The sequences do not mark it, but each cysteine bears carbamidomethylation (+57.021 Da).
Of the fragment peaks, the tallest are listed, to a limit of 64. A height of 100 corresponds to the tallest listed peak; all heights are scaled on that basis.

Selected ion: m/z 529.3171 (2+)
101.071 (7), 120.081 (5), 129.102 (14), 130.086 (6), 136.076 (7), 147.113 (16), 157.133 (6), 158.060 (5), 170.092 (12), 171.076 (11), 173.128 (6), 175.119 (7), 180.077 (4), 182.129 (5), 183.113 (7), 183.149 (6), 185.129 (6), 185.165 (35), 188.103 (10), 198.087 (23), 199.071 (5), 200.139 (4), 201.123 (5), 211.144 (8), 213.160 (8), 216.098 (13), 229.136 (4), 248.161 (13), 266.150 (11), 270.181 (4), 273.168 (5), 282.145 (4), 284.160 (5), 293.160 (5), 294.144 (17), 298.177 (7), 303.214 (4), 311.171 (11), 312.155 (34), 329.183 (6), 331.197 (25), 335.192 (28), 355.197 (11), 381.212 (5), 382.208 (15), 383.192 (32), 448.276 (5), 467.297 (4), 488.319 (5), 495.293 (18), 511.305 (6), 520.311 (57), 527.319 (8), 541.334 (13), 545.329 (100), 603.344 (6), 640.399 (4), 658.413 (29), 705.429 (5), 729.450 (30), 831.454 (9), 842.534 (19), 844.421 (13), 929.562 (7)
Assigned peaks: a1 = 101.071; y1-18 = 129.102; y1-17 = 130.086; y1 = 147.113; internal LA-28 = 157.133; internal SL-28 = 173.128; internal SL-18 = 183.113; internal LP-28 = 183.149; internal LA = 185.129; a2 = 188.103; b2-18 = 198.087; b2-17 = 199.071; internal SL = 201.123; internal LP = 211.144; b2 = 216.098; y2 = 248.161; y5(2+) = 273.168; internal PLS = 298.177; b3-18 = 311.171; b3-17 = 312.155; b3 = 329.183; y3 = 335.192; b4-18 = 382.208; b4-17 = 383.192; y4 = 448.276; b5-18 = 495.293; precursor-18(2+) = 520.311; y5-18 = 527.319; y5 = 545.329; y6-18 = 640.399; y6 = 658.413; b7-18 = 705.429; y7 = 729.450; y8 = 842.534; y9 = 929.562
Best match: QSLALPLSTK, probability 0.99
PTMs: none | Explained intensity: 69% | Backbone bonds with an ion: 9 of 9 | Protein: E3 ubiquitin-protein ligase UHRF1 (Uhrf1, Q8VDF2) | Position in protein: 75-84 | Measured neutral mass: 1056.620 Da | Order not fixed by the main ion series: none

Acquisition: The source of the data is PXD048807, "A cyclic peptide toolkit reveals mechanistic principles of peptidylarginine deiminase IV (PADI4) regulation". Species: Mus musculus. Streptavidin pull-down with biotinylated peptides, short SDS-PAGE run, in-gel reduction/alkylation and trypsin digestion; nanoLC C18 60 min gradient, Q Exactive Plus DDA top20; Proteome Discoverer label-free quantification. Experimental condition: strain: E14 mouse embryonic stem cells; material: cell lysate; genotype: stable expression of human PADI4; extract: cyclic peptide pull-down. The sample was digested using trypsin. How were the ions fragmented? By HCD.